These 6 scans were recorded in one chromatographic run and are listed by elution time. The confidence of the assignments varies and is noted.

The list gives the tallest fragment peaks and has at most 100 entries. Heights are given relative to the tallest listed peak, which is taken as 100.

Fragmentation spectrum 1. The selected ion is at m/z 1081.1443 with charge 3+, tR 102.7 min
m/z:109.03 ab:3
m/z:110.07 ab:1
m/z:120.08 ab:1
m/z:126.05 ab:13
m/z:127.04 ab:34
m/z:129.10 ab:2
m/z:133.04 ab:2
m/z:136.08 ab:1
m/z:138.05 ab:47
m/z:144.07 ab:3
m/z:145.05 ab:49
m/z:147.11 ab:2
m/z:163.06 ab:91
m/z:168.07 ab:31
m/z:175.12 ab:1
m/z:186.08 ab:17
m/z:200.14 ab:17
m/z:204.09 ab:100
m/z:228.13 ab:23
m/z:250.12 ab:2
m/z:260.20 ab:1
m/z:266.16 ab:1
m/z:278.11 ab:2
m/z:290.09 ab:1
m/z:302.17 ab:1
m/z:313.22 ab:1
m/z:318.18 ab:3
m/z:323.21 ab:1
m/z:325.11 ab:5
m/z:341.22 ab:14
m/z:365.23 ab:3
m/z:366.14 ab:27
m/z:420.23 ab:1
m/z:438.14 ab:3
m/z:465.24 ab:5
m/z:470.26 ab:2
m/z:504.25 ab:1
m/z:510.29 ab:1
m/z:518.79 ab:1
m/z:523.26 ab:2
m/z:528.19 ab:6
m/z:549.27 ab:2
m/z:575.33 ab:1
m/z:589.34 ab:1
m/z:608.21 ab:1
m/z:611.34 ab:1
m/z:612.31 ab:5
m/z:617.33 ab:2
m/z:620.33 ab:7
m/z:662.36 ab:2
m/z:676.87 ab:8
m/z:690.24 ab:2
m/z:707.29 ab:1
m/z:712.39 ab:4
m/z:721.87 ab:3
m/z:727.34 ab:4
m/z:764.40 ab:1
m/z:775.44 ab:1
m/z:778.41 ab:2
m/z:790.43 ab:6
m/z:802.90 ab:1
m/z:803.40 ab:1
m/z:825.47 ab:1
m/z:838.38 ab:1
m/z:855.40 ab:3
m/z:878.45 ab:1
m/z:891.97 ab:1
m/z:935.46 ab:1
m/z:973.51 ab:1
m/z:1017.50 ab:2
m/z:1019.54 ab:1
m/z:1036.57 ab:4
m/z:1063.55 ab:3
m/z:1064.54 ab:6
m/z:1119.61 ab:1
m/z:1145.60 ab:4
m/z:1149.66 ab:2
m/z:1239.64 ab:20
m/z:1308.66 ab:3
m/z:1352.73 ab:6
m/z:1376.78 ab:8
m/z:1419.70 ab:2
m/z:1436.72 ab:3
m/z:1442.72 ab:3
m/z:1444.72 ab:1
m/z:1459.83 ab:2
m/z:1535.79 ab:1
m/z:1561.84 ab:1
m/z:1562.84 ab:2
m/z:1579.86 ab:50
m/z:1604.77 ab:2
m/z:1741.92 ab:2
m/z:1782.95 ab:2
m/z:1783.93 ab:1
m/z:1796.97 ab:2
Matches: {"NILPN(HexNAc2Hex9)ITTSYLK": "90%"}
Elemental formula: C133H221N17O74
Protein: P2X purinoceptor 4 (P2rx4, Q9JJX6)
Order not shown by the fragments: N1-I2, S9-Y10
Peak annotations: {"y1": 147.11, "y2": 260.20, "y4": 510.29, "y5": 611.34, "y6": 712.39, "y7": 825.47, "y8 2+": 470.26, "y9": 1036.57, "y9 2+": 518.79, "y10": 1149.66, "y10 2+": 575.33, "b2": 228.13, "b3": 341.22, "y1-H2O": 129.10, "y9-NH3": 1019.54, "b3-H2O": 323.21, "a2": 200.14, "a3": 313.22, "ox HexNAc fragment": 138.05, "ox HexNAc fragment": 144.07, "ox HexNAc-2H2O": 168.07, "ox HexNAc-H2O": 186.08, "ox HexNAc": 204.09, "ox HexHexNAc": 366.14, "ox Hex2HexNAc": 528.19, "Y1 2+": 790.43, "Y2 2+": 891.97, "Y0": 1376.78, "Y1": 1579.86, "Y2": 1782.95, "imm. Y": 136.08}

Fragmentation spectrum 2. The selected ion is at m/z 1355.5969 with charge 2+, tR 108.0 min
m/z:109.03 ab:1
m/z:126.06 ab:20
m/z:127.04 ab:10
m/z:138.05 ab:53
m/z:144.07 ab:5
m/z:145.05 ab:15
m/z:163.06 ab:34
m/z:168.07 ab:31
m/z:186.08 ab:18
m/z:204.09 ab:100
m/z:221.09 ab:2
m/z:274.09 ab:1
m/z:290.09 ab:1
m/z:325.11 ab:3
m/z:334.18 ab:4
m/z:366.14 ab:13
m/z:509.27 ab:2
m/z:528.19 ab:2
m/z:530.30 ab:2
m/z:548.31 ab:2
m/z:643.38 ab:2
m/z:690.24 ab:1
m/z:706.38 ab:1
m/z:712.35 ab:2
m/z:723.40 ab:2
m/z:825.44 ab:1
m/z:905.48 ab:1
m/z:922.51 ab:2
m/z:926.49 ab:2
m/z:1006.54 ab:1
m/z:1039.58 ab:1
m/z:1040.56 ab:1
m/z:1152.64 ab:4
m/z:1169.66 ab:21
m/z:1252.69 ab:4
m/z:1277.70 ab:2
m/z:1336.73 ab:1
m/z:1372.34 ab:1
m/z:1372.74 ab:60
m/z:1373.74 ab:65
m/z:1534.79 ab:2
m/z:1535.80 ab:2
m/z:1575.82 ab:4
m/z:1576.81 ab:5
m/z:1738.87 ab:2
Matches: {"GYLLTLN(HexNAc2Hex7)FTK": "90%"}
Elemental formula: C114H184N14O60
Protein: Lysosome-associated membrane glycoprotein 1 (Lamp1, P11438)
Order not shown by the fragments: G1-Y2, N7-F8, T9-K10
Peak annotations: {"y4": 509.27, "y6": 723.40, "b2": 221.09, "b3": 334.18, "b5": 548.31, "b8": 922.51, "y6-NH3": 706.38, "b5-H2O": 530.30, "b6-H2O": 643.38, "b8-NH3": 905.48, "ox HexNAc fragment": 138.05, "ox HexNAc fragment": 144.07, "ox HexNAc-2H2O": 168.07, "ox HexNAc-H2O": 186.08, "ox HexNAc": 204.09, "ox HexHexNAc": 366.14, "ox Hex2HexNAc": 528.19, "Y0": 1169.66, "Y1": 1372.74, "Y2": 1575.82, "Y1 isotope": 1373.74}

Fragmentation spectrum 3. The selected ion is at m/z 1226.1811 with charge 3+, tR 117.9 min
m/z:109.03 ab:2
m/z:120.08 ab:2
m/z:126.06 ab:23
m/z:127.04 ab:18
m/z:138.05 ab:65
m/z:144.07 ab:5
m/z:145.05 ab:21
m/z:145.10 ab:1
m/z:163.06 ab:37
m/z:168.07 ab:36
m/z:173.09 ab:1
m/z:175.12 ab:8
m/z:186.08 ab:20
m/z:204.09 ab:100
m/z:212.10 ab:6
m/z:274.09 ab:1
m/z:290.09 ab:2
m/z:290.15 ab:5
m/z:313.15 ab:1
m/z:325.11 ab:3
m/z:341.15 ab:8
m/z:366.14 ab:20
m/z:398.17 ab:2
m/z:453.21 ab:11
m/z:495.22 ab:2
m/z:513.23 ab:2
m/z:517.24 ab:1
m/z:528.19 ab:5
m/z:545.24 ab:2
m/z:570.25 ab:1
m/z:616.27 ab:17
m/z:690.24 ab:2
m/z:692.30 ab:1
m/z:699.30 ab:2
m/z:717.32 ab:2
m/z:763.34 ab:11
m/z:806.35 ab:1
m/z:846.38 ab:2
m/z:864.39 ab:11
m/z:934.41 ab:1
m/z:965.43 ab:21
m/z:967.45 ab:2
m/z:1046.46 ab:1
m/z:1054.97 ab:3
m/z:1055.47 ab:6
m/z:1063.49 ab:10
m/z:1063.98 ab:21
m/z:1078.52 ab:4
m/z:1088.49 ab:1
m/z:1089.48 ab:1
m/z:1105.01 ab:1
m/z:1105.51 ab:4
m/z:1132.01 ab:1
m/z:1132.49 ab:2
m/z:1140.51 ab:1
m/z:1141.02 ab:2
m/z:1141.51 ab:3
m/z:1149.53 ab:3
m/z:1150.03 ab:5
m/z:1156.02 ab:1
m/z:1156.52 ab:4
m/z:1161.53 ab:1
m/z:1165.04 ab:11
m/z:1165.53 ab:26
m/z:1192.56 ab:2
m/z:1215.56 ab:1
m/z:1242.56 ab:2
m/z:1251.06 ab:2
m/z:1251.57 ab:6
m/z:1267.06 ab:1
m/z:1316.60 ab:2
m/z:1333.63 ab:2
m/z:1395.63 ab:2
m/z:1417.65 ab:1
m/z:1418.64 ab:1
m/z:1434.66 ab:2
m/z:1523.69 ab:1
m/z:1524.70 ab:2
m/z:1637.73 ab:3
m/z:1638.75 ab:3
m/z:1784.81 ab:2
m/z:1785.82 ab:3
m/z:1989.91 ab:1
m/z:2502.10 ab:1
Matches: {"ATPNEGFFNQN(HexNAc2Hex6)ITTFYYDR": "90%"}
Elemental formula: C157H230N28O73
Protein: Hyaluronidase-2 (Hyal2, O35632)
Order not shown by the fragments: A1-T2, P3-E5, N9-Q10
Peak annotations: {"y1": 175.12, "y2": 290.15, "y3": 453.21, "y4": 616.27, "y5": 763.34, "y7": 965.43, "y8": 1078.52, "y9": 1192.56, "y14": 1785.82, "y17 2+": 1063.49, "b2": 173.09, "b5": 513.23, "b6": 570.25, "b7": 717.32, "b8": 864.39, "b13": 1434.66, "y17-NH3 2+": 1054.97, "y18-H2O 2+": 1105.01, "b5-H2O": 495.22, "b7-H2O": 699.30, "b8-H2O": 846.38, "b10-H2O": 1088.49, "b12-NH3": 1316.60, "a2": 145.10, "ox HexNAc fragment": 138.05, "ox HexNAc fragment": 144.07, "ox HexNAc-2H2O": 168.07, "ox HexNAc-H2O": 186.08, "ox HexNAc": 204.09, "ox HexHexNAc": 366.14, "ox Hex2HexNAc": 528.19, "Y0 2+": 1149.53, "Y1 2+": 1251.06, "PN internal": 212.10, "TPN internal": 313.15, "PNE internal": 341.15, "PNEG internal": 398.17, "PNEGF internal": 545.24, "PNEGFF internal": 692.30, "imm. F": 120.08, "y17-NH3 2+ isotope": 1055.47, "y17 2+ isotope": 1063.98, "b10-H2O isotope": 1089.48, "Y0 2+ isotope": 1150.03}

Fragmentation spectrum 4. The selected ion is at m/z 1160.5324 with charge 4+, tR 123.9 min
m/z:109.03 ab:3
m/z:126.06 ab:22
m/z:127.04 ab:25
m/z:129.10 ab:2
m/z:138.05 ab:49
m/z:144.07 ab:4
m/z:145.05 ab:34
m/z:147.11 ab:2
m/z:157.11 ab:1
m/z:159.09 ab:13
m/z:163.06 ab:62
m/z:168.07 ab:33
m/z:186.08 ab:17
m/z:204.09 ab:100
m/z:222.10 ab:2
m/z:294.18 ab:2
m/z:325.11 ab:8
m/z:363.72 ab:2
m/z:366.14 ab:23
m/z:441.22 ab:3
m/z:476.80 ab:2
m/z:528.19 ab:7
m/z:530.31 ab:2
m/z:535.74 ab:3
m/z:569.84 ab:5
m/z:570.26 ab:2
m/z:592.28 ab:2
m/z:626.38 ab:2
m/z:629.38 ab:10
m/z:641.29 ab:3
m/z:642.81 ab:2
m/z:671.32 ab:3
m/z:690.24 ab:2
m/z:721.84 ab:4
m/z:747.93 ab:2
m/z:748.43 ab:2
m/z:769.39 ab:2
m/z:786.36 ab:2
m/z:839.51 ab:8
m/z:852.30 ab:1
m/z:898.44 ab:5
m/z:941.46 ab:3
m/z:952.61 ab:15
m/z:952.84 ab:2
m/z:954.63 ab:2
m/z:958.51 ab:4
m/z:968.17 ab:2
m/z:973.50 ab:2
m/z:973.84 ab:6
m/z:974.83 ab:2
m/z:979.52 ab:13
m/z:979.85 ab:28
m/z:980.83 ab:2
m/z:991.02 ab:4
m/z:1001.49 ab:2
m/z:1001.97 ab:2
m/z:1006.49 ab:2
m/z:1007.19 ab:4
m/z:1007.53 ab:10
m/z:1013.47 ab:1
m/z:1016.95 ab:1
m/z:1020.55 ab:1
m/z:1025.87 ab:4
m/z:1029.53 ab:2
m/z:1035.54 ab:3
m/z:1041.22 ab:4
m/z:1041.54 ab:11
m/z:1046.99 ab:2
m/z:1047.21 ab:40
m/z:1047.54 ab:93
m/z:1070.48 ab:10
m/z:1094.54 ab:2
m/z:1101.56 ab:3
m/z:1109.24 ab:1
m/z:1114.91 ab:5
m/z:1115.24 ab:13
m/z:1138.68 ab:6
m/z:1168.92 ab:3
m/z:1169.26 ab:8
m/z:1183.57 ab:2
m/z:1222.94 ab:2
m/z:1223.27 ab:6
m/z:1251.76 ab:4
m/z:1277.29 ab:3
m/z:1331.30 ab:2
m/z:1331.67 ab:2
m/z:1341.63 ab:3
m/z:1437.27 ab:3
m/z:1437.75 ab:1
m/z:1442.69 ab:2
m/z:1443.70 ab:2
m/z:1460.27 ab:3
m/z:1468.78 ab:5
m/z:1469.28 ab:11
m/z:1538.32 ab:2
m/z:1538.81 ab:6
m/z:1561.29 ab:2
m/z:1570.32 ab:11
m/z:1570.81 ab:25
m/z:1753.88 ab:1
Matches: {"RPYIVPILWLN(HexNAc2Hex8)ETGTIGDEKAEM(ox)FK": "90%"}
Elemental formula: C199H316N34O89S
Protein: Platelet glycoprotein 4 (Cd36, Q08857)
Order not shown by the fragments: R1-I4
Peak annotations: {"y1": 147.11, "y2": 294.18, "y3": 441.22, "y4": 570.26, "y5": 641.29, "y6": 769.39, "y7": 898.44, "y8": 1013.47, "y9": 1070.48, "y9 2+": 535.74, "y10": 1183.57, "y10 2+": 592.28, "y11 2+": 642.81, "y12": 1341.63, "y12 2+": 671.32, "y13": 1442.69, "y13 2+": 721.84, "y14 2+": 786.36, "b4": 530.31, "b5": 629.38, "b6 2+": 363.72, "b7": 839.51, "b8": 952.61, "b8 2+": 476.80, "b9": 1138.68, "b9 2+": 569.84, "b10": 1251.76, "b10 2+": 626.38, "b12 2+": 747.93, "y1-H2O": 129.10, "y9-CH4SO": 1006.49, "ox HexNAc fragment": 138.05, "ox HexNAc fragment": 144.07, "ox HexNAc-2H2O": 168.07, "ox HexNAc-H2O": 186.08, "ox HexNAc": 204.09, "ox HexHexNAc": 366.14, "ox Hex2HexNAc": 528.19, "Y0 3+": 979.52, "Y1 3+": 1047.21, "Y2 3+": 1114.91, "Y3 3+": 1168.92, "Y4 3+": 1222.94, "Y0 2+": 1468.78, "Y1 2+": 1570.32, "imm. W": 159.09, "b12 2+ isotope": 748.43, "Y0 3+ isotope": 979.85, "Y1 3+ isotope": 1047.54, "Y2 3+ isotope": 1115.24, "Y3 3+ isotope": 1169.26, "Y4 3+ isotope": 1223.27, "y13 isotope": 1443.70, "Y0 2+ isotope": 1469.28, "Y1 2+ isotope": 1570.81}

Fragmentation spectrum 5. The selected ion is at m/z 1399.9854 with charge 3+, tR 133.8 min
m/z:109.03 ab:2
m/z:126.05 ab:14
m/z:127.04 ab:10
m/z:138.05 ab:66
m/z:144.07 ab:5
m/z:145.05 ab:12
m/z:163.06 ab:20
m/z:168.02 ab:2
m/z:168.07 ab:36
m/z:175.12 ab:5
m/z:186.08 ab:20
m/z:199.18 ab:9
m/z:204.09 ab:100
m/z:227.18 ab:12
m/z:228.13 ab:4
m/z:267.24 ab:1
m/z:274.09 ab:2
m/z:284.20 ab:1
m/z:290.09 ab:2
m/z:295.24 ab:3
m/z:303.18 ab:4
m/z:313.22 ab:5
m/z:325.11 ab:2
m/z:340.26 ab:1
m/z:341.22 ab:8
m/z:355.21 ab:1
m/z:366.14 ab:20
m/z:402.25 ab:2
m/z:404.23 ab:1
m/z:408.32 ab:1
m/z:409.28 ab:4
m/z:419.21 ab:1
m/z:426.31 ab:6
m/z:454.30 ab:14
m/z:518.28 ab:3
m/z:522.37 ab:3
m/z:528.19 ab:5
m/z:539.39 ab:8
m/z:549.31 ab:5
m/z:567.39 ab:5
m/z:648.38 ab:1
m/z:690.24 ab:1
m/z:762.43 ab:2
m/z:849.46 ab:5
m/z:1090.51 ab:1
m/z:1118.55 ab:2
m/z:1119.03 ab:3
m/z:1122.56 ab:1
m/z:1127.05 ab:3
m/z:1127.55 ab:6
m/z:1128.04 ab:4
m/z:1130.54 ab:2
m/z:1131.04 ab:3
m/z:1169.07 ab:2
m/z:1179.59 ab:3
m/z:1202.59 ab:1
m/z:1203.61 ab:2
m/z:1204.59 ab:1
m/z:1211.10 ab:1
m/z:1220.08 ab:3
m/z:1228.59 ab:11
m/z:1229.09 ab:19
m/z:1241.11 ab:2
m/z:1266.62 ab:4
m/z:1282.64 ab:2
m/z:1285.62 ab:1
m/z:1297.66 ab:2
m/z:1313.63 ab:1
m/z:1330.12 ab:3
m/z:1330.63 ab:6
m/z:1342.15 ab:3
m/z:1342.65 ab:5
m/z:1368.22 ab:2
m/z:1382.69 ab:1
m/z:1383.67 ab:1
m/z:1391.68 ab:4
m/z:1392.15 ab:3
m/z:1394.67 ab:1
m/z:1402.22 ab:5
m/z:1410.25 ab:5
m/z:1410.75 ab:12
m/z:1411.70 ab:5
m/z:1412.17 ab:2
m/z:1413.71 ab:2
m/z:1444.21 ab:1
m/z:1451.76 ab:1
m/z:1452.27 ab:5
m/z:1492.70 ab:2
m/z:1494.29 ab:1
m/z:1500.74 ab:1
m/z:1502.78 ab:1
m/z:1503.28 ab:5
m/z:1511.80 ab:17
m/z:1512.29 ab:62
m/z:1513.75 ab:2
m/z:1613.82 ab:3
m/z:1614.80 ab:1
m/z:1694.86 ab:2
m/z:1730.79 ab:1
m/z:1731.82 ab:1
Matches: no peptide assigned

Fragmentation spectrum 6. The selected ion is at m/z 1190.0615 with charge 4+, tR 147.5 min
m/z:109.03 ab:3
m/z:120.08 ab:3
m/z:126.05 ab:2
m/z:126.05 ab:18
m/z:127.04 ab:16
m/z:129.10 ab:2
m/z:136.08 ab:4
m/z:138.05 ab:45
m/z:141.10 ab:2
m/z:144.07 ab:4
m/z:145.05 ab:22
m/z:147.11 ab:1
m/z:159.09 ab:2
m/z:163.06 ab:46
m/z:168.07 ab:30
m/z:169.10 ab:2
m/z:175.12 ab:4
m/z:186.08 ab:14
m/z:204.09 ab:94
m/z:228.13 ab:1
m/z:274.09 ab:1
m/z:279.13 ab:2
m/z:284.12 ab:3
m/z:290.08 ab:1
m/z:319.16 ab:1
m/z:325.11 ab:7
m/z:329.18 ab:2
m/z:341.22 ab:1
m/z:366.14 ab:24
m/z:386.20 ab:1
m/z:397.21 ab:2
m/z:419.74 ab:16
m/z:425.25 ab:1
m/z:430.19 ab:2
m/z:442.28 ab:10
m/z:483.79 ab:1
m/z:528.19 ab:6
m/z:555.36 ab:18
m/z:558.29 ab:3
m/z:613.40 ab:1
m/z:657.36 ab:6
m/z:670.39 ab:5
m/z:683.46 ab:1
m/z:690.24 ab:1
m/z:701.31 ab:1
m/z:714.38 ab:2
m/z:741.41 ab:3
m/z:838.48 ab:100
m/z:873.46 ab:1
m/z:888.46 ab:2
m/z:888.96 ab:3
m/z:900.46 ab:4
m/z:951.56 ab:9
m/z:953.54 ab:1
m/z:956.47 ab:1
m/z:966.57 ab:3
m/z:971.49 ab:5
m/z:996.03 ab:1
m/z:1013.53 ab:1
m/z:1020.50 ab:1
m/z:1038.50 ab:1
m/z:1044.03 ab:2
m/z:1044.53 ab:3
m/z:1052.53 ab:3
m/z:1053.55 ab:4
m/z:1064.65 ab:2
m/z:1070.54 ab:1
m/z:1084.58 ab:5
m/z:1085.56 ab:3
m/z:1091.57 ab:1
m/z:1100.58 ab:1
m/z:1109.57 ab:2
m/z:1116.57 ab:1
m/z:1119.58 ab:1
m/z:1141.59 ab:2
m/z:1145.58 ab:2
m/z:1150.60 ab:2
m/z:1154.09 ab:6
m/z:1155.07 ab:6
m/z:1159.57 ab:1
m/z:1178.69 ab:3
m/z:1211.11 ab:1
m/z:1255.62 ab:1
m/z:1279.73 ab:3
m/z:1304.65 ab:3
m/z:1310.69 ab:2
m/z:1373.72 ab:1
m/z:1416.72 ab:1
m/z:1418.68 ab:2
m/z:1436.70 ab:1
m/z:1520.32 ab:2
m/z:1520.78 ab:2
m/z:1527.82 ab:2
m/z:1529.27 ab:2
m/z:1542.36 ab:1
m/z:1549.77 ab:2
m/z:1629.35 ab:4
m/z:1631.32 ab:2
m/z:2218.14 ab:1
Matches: {"KAADTAVGWALGYMLN(HexNAc2Hex8)LTNLIPADLPGLR": "90%"}
Elemental formula: C203H330N38O89S
Protein: Ectonucleoside triphosphate diphosphohydrolase 2 (Entpd2, O55026)
Order not shown by the fragments: K1-D4, T5-A6, M14-L17, P26-L28
Peak annotations: {"y1": 175.12, "y4": 442.28, "y5": 555.36, "y6": 670.39, "y7": 741.41, "y8": 838.48, "y8 2+": 419.74, "y9": 951.56, "y10": 1064.65, "y11": 1178.69, "y12": 1279.73, "b4": 386.20, "b6": 558.29, "b7": 657.36, "b7 2+": 329.18, "b8": 714.38, "b9": 900.46, "b10": 971.49, "b11": 1084.58, "b12": 1141.59, "b13": 1304.65, "b17 2+": 888.46, "b20 2+": 1052.53, "y4-NH3": 425.25, "b14-NH3": 1418.68, "b20-NH3 2+": 1044.03, "b21-NH3 2+": 1100.58, "ox HexNAc fragment": 138.05, "ox HexNAc fragment": 144.07, "ox HexNAc-2H2O": 168.07, "ox HexNAc-H2O": 186.08, "ox HexNAc": 204.09, "ox HexHexNAc": 366.14, "ox Hex2HexNAc": 528.19, "Y0 2+": 1527.82, "Y1 2+": 1629.35, "PA-CO internal": 141.10, "PA internal": 169.10, "LN internal": 228.13, "PAD internal": 284.12, "LNL internal": 341.22, "IPAD internal": 397.21, "imm. Y": 136.08, "imm. W": 159.09, "b17 2+ isotope": 888.96, "b20-NH3 2+ isotope": 1044.53}

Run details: Sample source (organism): Mus musculus. Sample details: genotype: wild type; material: lung; extract: integral membrane fraction (carbonate-extracted); time: adult. Digestion protease: trypsin.